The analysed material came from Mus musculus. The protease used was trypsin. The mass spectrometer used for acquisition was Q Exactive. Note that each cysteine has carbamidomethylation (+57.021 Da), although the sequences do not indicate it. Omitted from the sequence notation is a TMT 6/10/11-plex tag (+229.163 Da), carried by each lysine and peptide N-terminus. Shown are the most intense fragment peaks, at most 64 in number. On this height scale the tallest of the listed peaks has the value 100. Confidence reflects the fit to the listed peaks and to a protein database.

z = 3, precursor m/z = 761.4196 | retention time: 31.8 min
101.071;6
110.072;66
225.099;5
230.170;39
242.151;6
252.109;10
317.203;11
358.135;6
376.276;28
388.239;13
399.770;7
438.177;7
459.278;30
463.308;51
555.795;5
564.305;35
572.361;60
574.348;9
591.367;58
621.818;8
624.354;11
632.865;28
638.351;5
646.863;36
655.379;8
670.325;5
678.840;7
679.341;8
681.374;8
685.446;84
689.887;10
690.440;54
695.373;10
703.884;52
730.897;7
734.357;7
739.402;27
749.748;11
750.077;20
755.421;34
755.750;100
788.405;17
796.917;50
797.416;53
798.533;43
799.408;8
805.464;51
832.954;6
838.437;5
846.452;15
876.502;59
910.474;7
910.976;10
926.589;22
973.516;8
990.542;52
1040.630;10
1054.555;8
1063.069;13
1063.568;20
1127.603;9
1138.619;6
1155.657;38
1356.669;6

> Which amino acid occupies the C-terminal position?
Lysine, K.

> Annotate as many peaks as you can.
y1 +K 376.276 | y2 +S 463.308 | y3 +Q 591.367 | y4 +V 690.440 | y5 +D 805.464 | y6 +A 876.502 | y7 +N 990.542 | y8 +H 1127.603 | y8++ 564.305 | y9++ +D 621.818 | y10 +N 1356.669 | y10++ 678.840 | y12++ +LQ 799.408 | b1 +S 317.203 | b2 +A 388.239 | b3 +A 459.278 | b4 +L 572.361 | b5 +L 685.446 | b6 +L 798.533 | b7 +Q 926.589 | b8 +N 1040.630 | b9 +D 1155.657 | b10++ +H 646.863 | b11++ +N 703.884 | b12++ +A 739.402 | b13++ +D 796.917 | b14++ +V 846.452 | b15++ +Q 910.474 | y7-NH3 973.516 | y8-NH3++ 555.795 | y10-NH3++ 670.325 | y11-NH3++ 734.357 | b10-NH3++ 638.351 | b11-NH3++ 695.373 | b13-NH3++ 788.405 | precursor-H2O+++ 755.421 | precursor-NH3+++ 755.750 | internal LQ 242.151 | internal HN 252.109 | internal QND 358.135 | internal DHNA 438.177 | Q immonium 101.071 | H immonium 110.072 | cleaved tag 230.170 | y10++ M+1 679.341 | b13++ M+1 797.416 | b15++ M+1 910.976

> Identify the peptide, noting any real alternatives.
SAALLLQNDHNADVQSK, very high

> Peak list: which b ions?
b1, b2, b3, b4, b5, b6, b7, b8, b9, b10, b11, b12, b13, b14 and b15.

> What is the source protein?
Ankyrin-2 (Ank2, Q8C8R3), residues 207 to 223.

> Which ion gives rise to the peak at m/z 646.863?
The peak at m/z 646.863 comes from b10++, that is, the first 10 residues (SAALLLQNDH), charge 2+.